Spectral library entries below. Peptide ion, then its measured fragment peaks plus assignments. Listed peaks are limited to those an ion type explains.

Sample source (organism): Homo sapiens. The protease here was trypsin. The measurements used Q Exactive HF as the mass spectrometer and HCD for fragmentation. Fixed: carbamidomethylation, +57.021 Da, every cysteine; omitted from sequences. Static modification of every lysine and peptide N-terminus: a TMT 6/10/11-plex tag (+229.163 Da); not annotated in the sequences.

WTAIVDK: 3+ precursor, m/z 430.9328
1. 159.092|1 W immonium
2. 187.108|2 VD-CO internal
3. 215.103|2 VD internal
4. 230.170|69 intact tag
5. 359.249|3 y1-NH3
6. 376.276|86 y1
7. 388.255|11 a1
8. 416.249|36 b1
9. 473.292|2 y2-H2O
10. 489.303|12 a2
11. 491.303|88 y2
12. 499.287|25 b2-H2O
13. 517.297|88 b2
14. 560.340|29 a3
15. 570.324|19 b3-H2O
16. 572.361|2 y3-H2O
17. 588.335|100 b3
18. 590.371|36 y3
19. 673.423|7 a4
20. 701.418|17 b4
21. 703.454|2 y4
Match probability: 98%